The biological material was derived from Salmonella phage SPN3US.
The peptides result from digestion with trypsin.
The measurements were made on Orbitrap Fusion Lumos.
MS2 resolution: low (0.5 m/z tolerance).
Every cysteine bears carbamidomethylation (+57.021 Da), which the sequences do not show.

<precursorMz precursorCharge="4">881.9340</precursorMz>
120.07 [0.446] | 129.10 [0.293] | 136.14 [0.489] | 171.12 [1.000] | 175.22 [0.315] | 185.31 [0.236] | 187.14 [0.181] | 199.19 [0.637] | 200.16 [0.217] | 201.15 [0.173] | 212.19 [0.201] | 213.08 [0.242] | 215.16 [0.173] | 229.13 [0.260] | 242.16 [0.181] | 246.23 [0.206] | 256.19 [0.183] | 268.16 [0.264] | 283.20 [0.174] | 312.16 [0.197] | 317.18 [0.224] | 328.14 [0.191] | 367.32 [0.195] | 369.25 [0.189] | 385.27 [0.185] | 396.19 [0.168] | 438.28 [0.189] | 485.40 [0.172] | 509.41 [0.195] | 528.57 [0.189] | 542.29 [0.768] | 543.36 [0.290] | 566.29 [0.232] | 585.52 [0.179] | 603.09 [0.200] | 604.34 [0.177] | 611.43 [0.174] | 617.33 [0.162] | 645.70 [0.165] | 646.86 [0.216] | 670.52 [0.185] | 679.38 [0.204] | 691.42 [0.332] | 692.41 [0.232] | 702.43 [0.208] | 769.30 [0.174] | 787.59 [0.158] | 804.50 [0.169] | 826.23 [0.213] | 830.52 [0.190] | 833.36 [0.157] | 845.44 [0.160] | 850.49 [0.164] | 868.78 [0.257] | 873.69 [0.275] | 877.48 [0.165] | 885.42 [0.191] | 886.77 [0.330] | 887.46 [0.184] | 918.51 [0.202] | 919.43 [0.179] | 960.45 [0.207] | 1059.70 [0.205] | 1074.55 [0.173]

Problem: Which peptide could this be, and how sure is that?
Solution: VVEGTQFECLKDTFVGPTLIAYSM[Oxidation]E[Methyl]HPGAAAR [highly likely]

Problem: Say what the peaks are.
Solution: [(175.22, "y1 +R"), (246.23, "y2 +A"), (317.18, "y3 +A"), (542.29, "y6 +PGA"), (679.38, "y7 +H"), (485.40, "y9++ +M[Oxidation]E[Methyl]"), (886.77, "y17++"), (199.19, "b2 +VV"), (328.14, "b3 +E"), (385.27, "b4 +G"), (229.13, "y2-NH3"), (804.50, "y8-H2O"), (367.32, "b4-H2O"), (171.12, "a2"), (120.07, "immonium F"), (136.14, "immonium Y"), (543.36, "y6 iso1")]

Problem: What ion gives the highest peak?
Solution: It is a2 at m/z 171.12: the first 2 residues (VV), charge 1+, minus CO.